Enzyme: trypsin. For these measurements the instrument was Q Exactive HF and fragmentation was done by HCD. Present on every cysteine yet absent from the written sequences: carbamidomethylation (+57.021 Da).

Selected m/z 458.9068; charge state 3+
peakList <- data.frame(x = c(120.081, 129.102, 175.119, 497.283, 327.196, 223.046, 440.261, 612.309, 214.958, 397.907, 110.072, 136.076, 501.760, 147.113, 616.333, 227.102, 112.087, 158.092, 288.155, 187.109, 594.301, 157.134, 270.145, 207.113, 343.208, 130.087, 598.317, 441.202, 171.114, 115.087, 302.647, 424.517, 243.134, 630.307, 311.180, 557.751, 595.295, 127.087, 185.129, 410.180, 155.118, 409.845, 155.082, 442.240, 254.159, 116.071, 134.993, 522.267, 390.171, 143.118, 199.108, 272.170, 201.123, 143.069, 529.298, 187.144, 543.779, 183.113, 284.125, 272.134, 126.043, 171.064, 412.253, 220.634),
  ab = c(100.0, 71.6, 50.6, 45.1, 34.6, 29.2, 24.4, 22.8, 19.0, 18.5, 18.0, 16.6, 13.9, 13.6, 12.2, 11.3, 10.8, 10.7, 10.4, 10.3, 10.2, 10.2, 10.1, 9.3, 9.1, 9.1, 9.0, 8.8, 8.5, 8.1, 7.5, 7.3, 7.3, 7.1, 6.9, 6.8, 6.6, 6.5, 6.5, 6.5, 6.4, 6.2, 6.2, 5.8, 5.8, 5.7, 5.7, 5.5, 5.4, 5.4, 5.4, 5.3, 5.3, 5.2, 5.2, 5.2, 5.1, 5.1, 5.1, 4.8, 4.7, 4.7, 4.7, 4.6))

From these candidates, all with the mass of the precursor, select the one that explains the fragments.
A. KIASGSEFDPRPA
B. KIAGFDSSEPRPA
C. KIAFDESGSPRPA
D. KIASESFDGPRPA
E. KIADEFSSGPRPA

Selected: D, KIASESFDGPRPA.

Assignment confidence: 0.99
Identified fragments: 187.109 y2; 343.208 y3; 440.261 y4; 220.634 y4^2; 497.283 y5; 612.309 y6; 529.298 b5; 616.333 b6; 594.301 y6-H2O; 598.317 b6-H2O; 311.180 GPR internal; 112.087 imm R-NH3; 120.081 imm F